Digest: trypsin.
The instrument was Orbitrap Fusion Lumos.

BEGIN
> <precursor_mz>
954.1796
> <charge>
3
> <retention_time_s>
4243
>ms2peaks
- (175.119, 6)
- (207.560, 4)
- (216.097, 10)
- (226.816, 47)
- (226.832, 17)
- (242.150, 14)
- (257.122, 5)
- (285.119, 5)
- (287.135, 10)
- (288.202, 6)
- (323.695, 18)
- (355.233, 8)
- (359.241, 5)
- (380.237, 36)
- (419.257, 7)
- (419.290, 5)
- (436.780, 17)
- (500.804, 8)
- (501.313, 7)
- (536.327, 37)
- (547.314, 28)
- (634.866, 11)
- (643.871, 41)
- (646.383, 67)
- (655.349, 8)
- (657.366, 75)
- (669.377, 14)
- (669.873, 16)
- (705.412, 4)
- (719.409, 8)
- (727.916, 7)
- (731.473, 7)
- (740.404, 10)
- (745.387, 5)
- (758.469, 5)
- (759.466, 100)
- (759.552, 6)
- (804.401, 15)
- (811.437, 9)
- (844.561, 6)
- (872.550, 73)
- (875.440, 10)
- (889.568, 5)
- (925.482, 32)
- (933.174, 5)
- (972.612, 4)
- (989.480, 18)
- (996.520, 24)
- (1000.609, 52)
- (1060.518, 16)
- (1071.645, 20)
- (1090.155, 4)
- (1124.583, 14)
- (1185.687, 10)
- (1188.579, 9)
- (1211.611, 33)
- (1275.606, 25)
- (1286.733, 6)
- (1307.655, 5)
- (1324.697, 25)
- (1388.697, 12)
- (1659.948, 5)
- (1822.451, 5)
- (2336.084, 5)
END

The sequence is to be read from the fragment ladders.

Precursor at m/z 954.1796 and 3+, hence neutral mass 2859.517 Da.

Here is the y series, read from the C-terminus and starting from water plus a proton (19.018):
y1 175.119: +156.101 = R
y2 288.202: +113.083 = L/I
y3 359.241: +71.039 = A
y ion 657.366: +298.125 = a stretch that the mass alone does not identify
y ion 804.401: +147.035 = M(+15.99)
y ion 875.440: +71.039 = A
y ion 989.480: +114.040 = N
y ion 1060.518: +71.038 = A
y ion 1188.579: +128.061 = Q
y ion 1275.606: +87.027 = S
y ion 1388.697: +113.091 = L/I
The last y ion falls 1471.83 short of MH+, which corresponds to a stretch that the mass alone does not identify

b series, read from the N-terminus, beginning at a proton (1.007):
b1 419.257: +418.250 = N with the terminal +304.21
b2 547.314: +128.057 = Q
b3 646.383: +99.069 = V
b4 759.466: +113.083 = L/I
b5 872.550: +113.084 = L/I
b6 1000.609: +128.059 = Q
b7 1071.645: +71.036 = A
b8 1185.687: +114.042 = N
b9 1286.733: +101.046 = T

From b 1286.733, y 1388.697 and the neutral mass: 186.10 = a gap that could be S + V

Result: (+304.21)-NQVLLQANT[186.10 Da]LSQANAM(+15.99)[298.125 Da]ALR, incomplete where a mass is shown. Each L may be isoleucine.

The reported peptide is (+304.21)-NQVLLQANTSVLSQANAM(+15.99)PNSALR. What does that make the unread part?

The gap of 186.10 is SV, calculated 186.100.
The gap of 298.125 is PNS, calculated 298.128.
The peptide's calculated mass is 2859.520 Da.

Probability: 99%
Marked peaks:
mz,ion
175.119,y1
216.097,NT internal
242.150,LQ internal
257.122,ANA internal
287.135,ANT internal
288.202,y2
355.233,LLQ internal
359.241,y3
419.257,b1
547.314,b2
646.383,b3
657.366,y6
731.473,a4
740.404,y7-64
759.466,b4
804.401,y7
811.437,y8-64
844.561,a5
872.550,b5
875.440,y8
925.482,y9-64
972.612,a6
989.480,y9
996.520,y10-64
1000.609,b6
1060.518,y10
1071.645,b7
1124.583,y11-64
1185.687,b8
1188.579,y11
1211.611,y12-64
1275.606,y12
1286.733,b9
1324.697,y13-64
1388.697,y13